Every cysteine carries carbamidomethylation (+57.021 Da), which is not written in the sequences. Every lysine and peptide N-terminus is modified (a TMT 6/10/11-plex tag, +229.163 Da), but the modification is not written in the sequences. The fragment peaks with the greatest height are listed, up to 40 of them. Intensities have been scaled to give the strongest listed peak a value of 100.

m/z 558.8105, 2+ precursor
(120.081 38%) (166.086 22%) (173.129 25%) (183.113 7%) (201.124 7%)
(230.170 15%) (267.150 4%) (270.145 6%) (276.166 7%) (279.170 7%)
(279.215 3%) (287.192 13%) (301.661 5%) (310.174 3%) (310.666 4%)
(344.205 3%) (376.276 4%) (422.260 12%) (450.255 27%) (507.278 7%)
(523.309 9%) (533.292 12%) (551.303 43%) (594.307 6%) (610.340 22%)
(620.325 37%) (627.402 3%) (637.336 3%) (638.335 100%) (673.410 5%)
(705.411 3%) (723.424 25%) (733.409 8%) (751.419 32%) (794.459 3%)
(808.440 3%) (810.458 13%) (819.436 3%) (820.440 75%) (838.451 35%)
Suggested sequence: GYTSLSLF
Estimated confidence: firm, 99%
Lower-ranked matches: none found
Chemical formula: C50[13C]4H82N9[15N]O15
Calculated monoisotopic mass: 1115.6066 Da
Precursor mass error: -0.1 ppm
Intensity explained: 89%
Cleavages seen: 7 of 7
Species: Homo sapiens
Cleavage: one end was not made by the enzyme
Residues the ladder does not order: none
Marked peaks: 120.081 = imm(F), 166.086 = y_1, 173.129 = int(SL-CO), 183.113 = int(SL-H2O), 201.124 = int(SL), 230.170 = intact tag, 279.170 = y_2, 287.192 = b_1, 422.260 = a_2, 450.255 = b_2, 523.309 = a_3, 533.292 = b_3-H2O, 551.303 = b_3, 610.340 = a_4, 620.325 = b_4-H2O, 638.335 = b_4, 723.424 = a_5, 733.409 = b_5-H2O, 751.419 = b_5, 810.458 = a_6, 820.440 = b_6-H2O, 838.451 = b_6

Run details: The sample was prepared from Homo sapiens. Recorded for this sample: material: lung tissue; clinical group: never-smoker lung adenocarcinoma without EGFR or ALK alteration; extract: tryptic peptides, high-pH reversed-phase fraction, global proteome; fraction: 14. Protease used: trypsin. The peptide ions were fragmented by HCD; the mass spectrometer was Q Exactive.